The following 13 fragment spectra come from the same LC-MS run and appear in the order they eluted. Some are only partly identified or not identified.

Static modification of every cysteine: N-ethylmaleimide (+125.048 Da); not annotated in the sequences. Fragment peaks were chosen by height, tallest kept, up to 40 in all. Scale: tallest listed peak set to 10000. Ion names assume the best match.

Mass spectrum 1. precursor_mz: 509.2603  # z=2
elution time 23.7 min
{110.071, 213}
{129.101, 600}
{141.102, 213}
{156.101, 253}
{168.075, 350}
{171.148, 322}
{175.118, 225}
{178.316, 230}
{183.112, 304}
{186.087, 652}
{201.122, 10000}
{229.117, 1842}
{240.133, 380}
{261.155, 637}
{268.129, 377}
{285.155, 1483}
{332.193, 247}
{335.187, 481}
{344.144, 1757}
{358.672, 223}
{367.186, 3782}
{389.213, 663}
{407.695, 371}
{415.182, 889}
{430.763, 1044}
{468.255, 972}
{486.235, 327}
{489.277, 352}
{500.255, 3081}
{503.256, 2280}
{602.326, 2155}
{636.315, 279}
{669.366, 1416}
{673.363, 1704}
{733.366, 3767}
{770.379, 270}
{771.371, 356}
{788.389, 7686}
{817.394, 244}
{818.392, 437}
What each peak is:
- 261.155: y3
- 332.193: y4
- 389.213: y5
- 503.256: y6
- 602.326: y7
- 673.363: y8
- 788.389: y9
- 229.117: b2
- 344.144: b3
- 415.182: b4
- 129.101: y1-H2O
- 486.235: y6-NH3
- 770.379: y9-H2O
- 201.122: a2
- 186.087: internal GAG
- 285.155: internal AVN
Hits: {"DIDAVNGAGGK as its M+1 isotope": "90%"}
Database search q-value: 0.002
Neutral mass: 1016.506 Da (M+1 peak)
Order taken from the database: D1-I2, G9-K11

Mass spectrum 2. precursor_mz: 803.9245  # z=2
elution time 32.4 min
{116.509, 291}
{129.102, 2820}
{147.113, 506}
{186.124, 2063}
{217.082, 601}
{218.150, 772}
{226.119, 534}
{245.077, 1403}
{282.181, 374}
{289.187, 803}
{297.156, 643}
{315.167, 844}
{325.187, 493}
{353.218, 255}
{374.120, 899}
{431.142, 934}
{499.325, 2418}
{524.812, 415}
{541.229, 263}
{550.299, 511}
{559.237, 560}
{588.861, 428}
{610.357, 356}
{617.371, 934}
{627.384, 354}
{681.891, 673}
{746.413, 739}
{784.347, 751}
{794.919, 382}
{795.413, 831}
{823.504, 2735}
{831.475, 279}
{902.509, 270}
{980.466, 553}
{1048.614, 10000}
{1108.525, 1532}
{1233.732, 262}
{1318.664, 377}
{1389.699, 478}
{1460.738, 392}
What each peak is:
- 147.113: y1
- 218.150: y2
- 289.187: y3
- 499.325: y5
- 627.384: y6
- 823.504: y8
- 1048.614: y10
- 524.812: y10++
- 588.861: y11++
- 1233.732: y12
- 617.371: y12++
- 681.891: y13++
- 746.413: y14++
- 245.077: b2
- 374.120: b3
- 431.142: b4
- 559.237: b5
- 784.347: b7
- 980.466: b9
- 1108.525: b10
- 1318.664: b12
- 1389.699: b13
- 1460.738: b14
- 129.102: y1-H2O
- 610.357: y6-NH3
- 541.229: b5-H2O
- 217.082: a2
- 794.919: precursor-H2O++
- 795.413: precursor-NH3++
- 186.124: internal GK
- 226.119: internal PQ
- 282.181: internal PLA
- 297.156: internal EGK-H2O
- 315.167: internal EGK
- 325.187: internal QPV
- 353.218: internal PLAA
- 550.299: internal PQPVQ
Hits: {"DEEGKPQPVQPLAAK": "99%"}
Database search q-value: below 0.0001
Neutral mass: 1605.834 Da
Order taken from the database: P6-Q7, P8-V9, P11-L12

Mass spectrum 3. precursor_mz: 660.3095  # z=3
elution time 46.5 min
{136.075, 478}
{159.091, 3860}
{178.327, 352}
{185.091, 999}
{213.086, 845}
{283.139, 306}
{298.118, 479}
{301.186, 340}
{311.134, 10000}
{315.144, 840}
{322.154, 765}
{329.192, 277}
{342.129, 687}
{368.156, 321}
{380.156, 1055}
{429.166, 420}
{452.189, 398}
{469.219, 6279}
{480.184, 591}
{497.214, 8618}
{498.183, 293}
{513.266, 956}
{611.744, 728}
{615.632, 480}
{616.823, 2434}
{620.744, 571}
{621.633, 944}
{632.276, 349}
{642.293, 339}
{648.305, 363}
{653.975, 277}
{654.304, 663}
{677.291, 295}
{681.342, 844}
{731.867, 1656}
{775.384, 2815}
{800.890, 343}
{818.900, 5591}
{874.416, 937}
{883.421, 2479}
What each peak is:
- 616.823: y10++
- 681.342: y11++
- 731.867: y12++
- 775.384: y13++
- 818.900: y14++
- 883.421: y15++
- 621.633: y16+++
- 213.086: b2
- 342.129: b3
- 429.166: b4
- 874.416: y15-H2O++
- 498.183: b5-H2O
- 185.091: a2
- 653.975: precursor-H2O+++
- 654.304: precursor-NH3+++
- 136.075: immonium Y
Hits: {"DPESSTEPEQIAEAYRR as its M+1 isotope": "90%"}
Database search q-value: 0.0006
Neutral mass: 1977.907 Da (M+1 peak)
Order taken from the database: P8-R17

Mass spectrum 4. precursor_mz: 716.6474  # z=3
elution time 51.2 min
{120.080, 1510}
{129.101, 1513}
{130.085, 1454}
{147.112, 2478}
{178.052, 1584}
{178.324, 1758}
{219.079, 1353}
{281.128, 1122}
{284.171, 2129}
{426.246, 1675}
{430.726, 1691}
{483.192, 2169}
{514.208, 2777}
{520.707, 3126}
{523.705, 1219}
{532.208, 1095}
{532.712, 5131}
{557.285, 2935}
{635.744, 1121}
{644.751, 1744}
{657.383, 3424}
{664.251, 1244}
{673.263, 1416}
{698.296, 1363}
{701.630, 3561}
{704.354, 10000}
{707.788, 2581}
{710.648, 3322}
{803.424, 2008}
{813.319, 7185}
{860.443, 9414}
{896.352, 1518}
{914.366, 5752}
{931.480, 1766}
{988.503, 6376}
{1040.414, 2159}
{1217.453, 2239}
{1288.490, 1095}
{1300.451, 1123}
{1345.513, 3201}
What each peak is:
- 147.112: y1
- 284.171: y2
- 426.246: y4
- 557.285: y5
- 704.354: y6
- 803.424: y7
- 860.443: y8
- 430.726: y8++
- 931.480: y9
- 988.503: y10
- 514.208: b3
- 896.352: b15++
- 129.101: y1-H2O
- 130.085: y1-NH3
- 120.080: immonium F
Hits: {"RECP(ox)SDTCGAGVFMAAHK as its M+2 isotope": "98%"}
Neutral mass: 2146.920 Da (M+2 peak)
Order taken from the database: R1-C3, P4-C8

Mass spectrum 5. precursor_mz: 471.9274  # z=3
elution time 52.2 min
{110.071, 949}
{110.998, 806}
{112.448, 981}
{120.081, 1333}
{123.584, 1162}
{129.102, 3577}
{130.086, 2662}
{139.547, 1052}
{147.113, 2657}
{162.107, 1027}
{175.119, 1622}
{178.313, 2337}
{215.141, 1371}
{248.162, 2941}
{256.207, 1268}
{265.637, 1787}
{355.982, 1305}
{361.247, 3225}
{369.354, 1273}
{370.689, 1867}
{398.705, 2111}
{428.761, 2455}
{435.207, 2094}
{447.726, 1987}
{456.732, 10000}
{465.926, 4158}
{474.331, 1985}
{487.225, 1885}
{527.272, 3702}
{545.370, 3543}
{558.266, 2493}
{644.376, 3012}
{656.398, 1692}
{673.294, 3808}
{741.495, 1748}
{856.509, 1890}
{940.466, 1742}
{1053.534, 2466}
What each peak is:
- 147.113: y1
- 248.162: y2
- 361.247: y3
- 474.331: y4
- 545.370: y5
- 741.495: y7
- 856.509: y8
- 428.761: y8++
- 487.225: b5
- 558.266: b6
- 673.294: b7
- 435.207: b9++
- 940.466: b10
- 1053.534: b11
- 527.272: b11++
- 129.102: y1-H2O
- 130.086: y1-NH3
- 465.926: precursor-H2O+++
- 215.141: internal IT
Hits: {"GGRTDADLT(-h2o)AIITK": "90%"}
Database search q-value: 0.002
Neutral mass: 1412.760 Da
Order taken from the database: G1-D5, L8-T9

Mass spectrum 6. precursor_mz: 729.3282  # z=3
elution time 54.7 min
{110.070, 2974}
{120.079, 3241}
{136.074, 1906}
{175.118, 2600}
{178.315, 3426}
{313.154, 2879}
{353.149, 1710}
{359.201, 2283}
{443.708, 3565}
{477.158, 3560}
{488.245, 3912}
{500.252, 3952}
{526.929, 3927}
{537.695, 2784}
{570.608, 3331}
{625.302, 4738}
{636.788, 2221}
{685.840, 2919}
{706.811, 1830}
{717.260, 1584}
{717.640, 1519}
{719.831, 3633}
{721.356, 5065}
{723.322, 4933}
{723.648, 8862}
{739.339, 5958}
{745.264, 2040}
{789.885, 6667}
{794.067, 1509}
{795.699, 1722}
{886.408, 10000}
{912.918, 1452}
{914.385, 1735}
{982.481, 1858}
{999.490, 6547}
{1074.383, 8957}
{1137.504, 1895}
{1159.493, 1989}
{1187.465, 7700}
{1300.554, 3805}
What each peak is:
- 175.118: y1
- 359.201: y3
- 488.245: y4
- 625.302: y5
- 313.154: y5++
- 739.339: y6
- 886.408: y7
- 443.708: y7++
- 999.490: y8
- 500.252: y8++
- 685.840: y12++
- 721.356: y13++
- 789.885: y14++
- 912.918: y16++
- 477.158: b4
- 745.264: b6
- 1074.383: b10
- 537.695: b10++
- 1187.465: b11
- 1300.554: b12
- 914.385: b16++
- 717.260: a6
- 723.322: precursor-H2O+++
- 723.648: precursor-NH3+++
- 110.070: immonium H
- 120.079: immonium F
- 136.074: immonium Y
Hits: {"(pyro)-ESYDMHASNGILFNHESPR": "70%", "something else": "30%"}
Neutral mass: 2184.963 Da

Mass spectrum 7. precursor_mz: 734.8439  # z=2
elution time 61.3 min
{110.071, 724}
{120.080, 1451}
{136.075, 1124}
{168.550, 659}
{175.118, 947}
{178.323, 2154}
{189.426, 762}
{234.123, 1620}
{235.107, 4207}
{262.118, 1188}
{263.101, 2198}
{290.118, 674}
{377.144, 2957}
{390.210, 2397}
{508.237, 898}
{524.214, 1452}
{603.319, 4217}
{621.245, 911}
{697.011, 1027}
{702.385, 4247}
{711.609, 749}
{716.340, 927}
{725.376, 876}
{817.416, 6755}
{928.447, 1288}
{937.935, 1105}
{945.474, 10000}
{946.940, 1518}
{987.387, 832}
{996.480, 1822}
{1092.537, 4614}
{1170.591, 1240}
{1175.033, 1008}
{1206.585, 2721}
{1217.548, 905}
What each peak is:
- 175.118: y1
- 390.210: y4
- 603.319: y6
- 702.385: y7
- 817.416: y8
- 945.474: y9
- 1092.537: y10
- 1206.585: y11
- 263.101: b2
- 377.144: b3
- 524.214: b4
- 928.447: y9-NH3
- 235.107: a2
- 234.123: internal FN-CO
- 262.118: internal FN
- 120.080: immonium F
Hits: {"N(deam)FNFQDVNVSGAR": "98%"}
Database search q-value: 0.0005
Neutral mass: 1467.673 Da
Order taken from the database: N1-F2, N8-V9, S10-A12

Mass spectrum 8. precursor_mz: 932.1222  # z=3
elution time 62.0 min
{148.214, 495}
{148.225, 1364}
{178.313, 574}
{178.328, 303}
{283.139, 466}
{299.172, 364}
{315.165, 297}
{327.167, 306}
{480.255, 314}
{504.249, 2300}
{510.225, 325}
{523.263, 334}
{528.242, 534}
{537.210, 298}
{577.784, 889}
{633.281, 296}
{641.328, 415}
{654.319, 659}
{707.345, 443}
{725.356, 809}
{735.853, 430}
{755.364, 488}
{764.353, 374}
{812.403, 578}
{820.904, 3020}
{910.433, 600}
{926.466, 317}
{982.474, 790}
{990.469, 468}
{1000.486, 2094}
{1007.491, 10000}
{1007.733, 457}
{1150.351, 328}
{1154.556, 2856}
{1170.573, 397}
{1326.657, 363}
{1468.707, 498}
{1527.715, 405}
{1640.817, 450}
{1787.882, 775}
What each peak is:
- 480.255: y4
- 654.319: y6
- 725.356: y7
- 910.433: y9
- 1007.491: y10
- 504.249: y10++
- 1154.556: y11
- 577.784: y11++
- 1468.707: y14
- 299.172: b3
- 1000.486: b10
- 1326.657: b13
- 707.345: b14++
- 1527.715: b15
- 764.353: b15++
- 1640.817: b16
- 820.904: b16++
- 1787.882: b17
- 990.469: y10-NH3
- 982.474: b10-H2O
- 755.364: b15-H2O++
- 812.403: b16-NH3++
- 283.139: internal PGQ
- 315.165: internal SNL
- 327.167: internal PTQ
- 528.242: internal PTQSN
- 641.328: internal PTQSNL
Hits: {"AVQTAFSHSAPTQSNLFPGQASSAFSR": "90%"}
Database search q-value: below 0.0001
Neutral mass: 2793.345 Da
Order taken from the database: A1-Q3, T4-A10, P11-Q13, G19-Q20, A24-R27

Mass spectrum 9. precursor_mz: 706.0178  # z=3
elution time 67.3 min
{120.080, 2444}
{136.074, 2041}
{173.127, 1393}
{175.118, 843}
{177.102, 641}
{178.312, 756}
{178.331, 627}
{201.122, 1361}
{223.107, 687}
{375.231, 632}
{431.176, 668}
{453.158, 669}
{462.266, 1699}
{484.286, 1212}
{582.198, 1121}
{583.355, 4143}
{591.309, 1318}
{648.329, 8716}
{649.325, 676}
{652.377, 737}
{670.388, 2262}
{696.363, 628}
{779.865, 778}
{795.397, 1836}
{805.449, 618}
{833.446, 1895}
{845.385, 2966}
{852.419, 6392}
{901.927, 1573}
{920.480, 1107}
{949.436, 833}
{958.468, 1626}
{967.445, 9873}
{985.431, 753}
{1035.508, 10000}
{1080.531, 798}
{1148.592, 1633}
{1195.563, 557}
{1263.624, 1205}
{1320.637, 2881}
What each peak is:
- 175.118: y1
- 375.231: y3
- 462.266: y4
- 591.309: y5
- 648.329: y6
- 795.397: y7
- 852.419: y8
- 967.445: y9
- 1080.531: y10
- 1195.563: y11
- 484.286: b4
- 583.355: b5
- 670.388: b6
- 833.446: b7
- 920.480: b8
- 1035.508: b9
- 1148.592: b10
- 1263.624: b11
- 1320.637: b12
- 949.436: y9-H2O
- 177.102: b3-H2O++
- 652.377: b6-H2O
- 805.449: a7
- 173.127: internal TV-CO
- 201.122: internal TV
- 431.176: internal SDID
- 453.158: internal SYSD
- 120.080: immonium F
- 136.074: immonium Y
Hits: {"DRVLVSYSDIDGFGESTVR as its M+1 isotope": "99%"}
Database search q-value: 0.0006
Neutral mass: 2115.032 Da (M+1 peak)
Order taken from the database: D1-L4, T17-V18

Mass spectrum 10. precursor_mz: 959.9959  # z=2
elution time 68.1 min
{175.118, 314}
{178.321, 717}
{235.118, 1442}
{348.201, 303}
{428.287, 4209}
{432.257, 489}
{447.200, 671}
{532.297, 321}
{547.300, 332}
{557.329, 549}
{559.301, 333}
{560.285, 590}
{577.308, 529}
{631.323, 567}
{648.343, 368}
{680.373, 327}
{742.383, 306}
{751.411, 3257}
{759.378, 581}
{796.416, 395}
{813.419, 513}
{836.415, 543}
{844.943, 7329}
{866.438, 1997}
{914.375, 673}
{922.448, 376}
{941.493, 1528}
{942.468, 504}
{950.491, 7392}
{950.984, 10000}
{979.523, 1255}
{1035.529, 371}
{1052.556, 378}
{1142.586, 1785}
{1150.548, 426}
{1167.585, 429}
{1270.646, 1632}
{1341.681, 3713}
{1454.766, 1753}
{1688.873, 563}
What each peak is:
- 175.118: y1
- 432.257: y4
- 680.373: y6
- 751.411: y7
- 866.438: y8
- 979.523: y9
- 1142.586: y10
- 1270.646: y11
- 1341.681: y12
- 1454.766: y13
- 796.416: y14++
- 1688.873: y15
- 844.943: y15++
- 577.308: b5
- 648.343: b6
- 1052.556: b9
- 1167.585: b10
- 447.200: b4-NH3
- 559.301: b5-H2O
- 560.285: b5-NH3
- 631.323: b6-NH3
- 759.378: b7-NH3
- 922.448: b8-NH3
- 1035.529: b9-NH3
- 1150.548: b10-NH3
- 950.491: precursor-H2O++
- 950.984: precursor-NH3++
- 235.118: internal PH
- 348.201: internal PHL
- 547.300: internal PHLAQ
Hits: {"QTPHLAQYLN(deam)ATFGLSR as its M+1 isotope": "90%"}
Neutral mass: 1917.977 Da (M+1 peak)
Order taken from the database: Q1-T2, T12-F13, G14-S16

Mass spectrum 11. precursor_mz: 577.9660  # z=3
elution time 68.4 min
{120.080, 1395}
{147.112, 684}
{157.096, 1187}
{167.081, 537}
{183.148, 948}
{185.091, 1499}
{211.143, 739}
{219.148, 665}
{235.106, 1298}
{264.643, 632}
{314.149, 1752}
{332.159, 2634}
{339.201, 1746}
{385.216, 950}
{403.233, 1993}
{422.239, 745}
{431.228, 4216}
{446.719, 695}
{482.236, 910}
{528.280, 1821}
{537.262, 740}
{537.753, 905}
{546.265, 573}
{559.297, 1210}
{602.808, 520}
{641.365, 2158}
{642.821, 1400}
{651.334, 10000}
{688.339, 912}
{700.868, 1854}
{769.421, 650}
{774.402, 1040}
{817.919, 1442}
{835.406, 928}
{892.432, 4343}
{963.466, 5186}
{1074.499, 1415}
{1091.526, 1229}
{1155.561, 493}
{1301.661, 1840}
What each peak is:
- 147.112: y1
- 422.239: y3
- 559.297: y4
- 688.339: y5
- 835.406: y6
- 892.432: y7
- 446.719: y7++
- 963.466: y8
- 482.236: y8++
- 1091.526: y9
- 546.265: y9++
- 602.808: y10++
- 1301.661: y11
- 651.334: y11++
- 700.868: y12++
- 774.402: y13++
- 817.919: y14++
- 185.091: b2
- 332.159: b3
- 431.228: b4
- 528.280: b5
- 641.365: b6
- 769.421: b7
- 1074.499: y9-NH3
- 537.262: y9-H2O++
- 537.753: y9-NH3++
- 642.821: y11-NH3++
- 167.081: b2-H2O
- 314.149: b3-H2O
- 157.096: a2
- 403.233: a4
- 183.148: internal PL-CO
- 211.143: internal PL
- 235.106: internal SF
- 339.201: internal PLQ
- 120.080: immonium F
Hits: {"PSFVPLQAGFEHFQK": "99%"}
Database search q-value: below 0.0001
Neutral mass: 1730.876 Da
Order taken from the database: F13-Q14

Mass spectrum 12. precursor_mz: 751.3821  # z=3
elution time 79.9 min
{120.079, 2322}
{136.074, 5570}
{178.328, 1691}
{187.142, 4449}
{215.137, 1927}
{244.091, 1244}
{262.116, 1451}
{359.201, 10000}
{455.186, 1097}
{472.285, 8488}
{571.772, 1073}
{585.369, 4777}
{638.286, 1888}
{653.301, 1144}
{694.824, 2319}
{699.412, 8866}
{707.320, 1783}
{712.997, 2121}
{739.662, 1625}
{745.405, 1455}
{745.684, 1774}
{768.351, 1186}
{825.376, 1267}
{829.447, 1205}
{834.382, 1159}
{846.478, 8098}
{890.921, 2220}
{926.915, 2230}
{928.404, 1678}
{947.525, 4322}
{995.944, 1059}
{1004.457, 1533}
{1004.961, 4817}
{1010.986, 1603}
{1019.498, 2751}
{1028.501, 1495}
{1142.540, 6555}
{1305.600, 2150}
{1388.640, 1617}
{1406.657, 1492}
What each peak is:
- 359.201: y3
- 472.285: y4
- 585.369: y5
- 699.412: y6
- 846.478: y7
- 947.525: y8
- 1019.498: y17++
- 215.137: b2
- 1028.501: b9
- 1142.540: b10
- 571.772: b10++
- 1305.600: b11
- 653.301: b11++
- 1406.657: b12
- 834.382: b14++
- 890.921: b15++
- 829.447: y7-NH3
- 1010.986: y17-NH3++
- 1388.640: b12-H2O
- 694.824: b12-H2O++
- 768.351: b13-H2O++
- 825.376: b14-H2O++
- 187.142: a2
- 262.116: internal FN
- 120.079: immonium F
- 136.074: immonium Y
Hits: {"TLYDHVLDANYTFNIIPSR": "99%"}
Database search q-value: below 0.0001
Neutral mass: 2251.124 Da
Order taken from the database: T1-L2, Y3-A9, P17-R19

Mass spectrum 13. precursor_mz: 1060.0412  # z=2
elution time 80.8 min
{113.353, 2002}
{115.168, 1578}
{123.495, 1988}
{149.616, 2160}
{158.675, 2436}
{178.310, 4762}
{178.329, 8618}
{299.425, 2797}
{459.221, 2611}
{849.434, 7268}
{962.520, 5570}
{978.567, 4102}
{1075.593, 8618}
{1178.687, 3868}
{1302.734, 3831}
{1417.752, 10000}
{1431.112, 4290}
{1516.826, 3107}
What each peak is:
- 849.434: y8
- 962.520: y9
- 1075.593: y10
- 1302.734: y12
- 1417.752: y13
- 1516.826: y14
Hits: {"STEN(deam)GLVDQVLLTTNSEGLK": "90%"}
Neutral mass: 2118.068 Da
Order taken from the database: S1-L6, Q9-V10, T13-K20

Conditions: The study's record names Yarrowia lipolytica and Rhodotorula toruloides. Conditions of this sample: strain: IFO0880; material: cells; method: label-free data-dependent acquisition, Orbitrap Fusion Lumos. For digestion, trypsin was used. MS2 fragmentation method: HCD.